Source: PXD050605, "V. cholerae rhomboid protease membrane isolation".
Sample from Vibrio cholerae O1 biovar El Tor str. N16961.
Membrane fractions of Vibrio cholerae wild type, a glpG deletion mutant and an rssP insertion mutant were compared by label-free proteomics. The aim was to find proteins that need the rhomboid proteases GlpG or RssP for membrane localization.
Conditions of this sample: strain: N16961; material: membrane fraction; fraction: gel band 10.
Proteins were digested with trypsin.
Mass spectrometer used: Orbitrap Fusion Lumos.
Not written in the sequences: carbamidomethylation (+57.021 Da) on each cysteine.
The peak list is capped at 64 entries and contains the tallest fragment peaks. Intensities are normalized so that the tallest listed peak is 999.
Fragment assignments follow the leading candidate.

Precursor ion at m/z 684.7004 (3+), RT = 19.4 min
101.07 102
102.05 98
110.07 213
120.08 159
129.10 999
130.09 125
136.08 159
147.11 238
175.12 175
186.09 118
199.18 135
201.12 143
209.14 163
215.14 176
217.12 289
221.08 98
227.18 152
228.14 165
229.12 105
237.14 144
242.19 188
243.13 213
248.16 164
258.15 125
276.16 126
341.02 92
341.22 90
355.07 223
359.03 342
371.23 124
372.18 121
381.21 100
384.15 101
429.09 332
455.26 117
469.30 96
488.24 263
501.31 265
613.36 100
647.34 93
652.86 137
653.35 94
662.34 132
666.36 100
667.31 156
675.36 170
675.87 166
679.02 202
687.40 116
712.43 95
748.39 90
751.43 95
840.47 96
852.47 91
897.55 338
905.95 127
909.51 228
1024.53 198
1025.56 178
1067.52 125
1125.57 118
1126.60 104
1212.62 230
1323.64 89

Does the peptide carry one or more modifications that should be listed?
No modifications to list.

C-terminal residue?
Lysine, symbol K.

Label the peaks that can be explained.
[(147.11, "y1"), (248.16, "y2"), (751.43, "y6"), (852.47, "y7"), (909.51, "y8"), (455.26, "y8++"), (1024.53, "y9"), (1125.57, "y10"), (1212.62, "y11"), (905.95, "y16++"), (242.19, "b2"), (371.23, "b3"), (613.36, "b5"), (712.43, "b6"), (129.10, "y1-H2O"), (130.09, "y1-NH3"), (1323.64, "y12-NH3"), (679.02, "precursor-NH3+++"), (372.18, "int. ELE"), (101.07, "Imm-Q"), (102.05, "Imm-E"), (120.08, "Imm-F")]

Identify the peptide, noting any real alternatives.
LKELEVQSTDGTFDKLTK
P(correct): 99%
Other candidates: none

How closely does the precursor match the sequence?
Calculated m/z: 684.7002; error: +0.4 ppm.

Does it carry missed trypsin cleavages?
It contains 2, located after K2 and K15.

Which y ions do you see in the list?
y1, y2, y6, y7, y8, y9, y10, y11 and y16.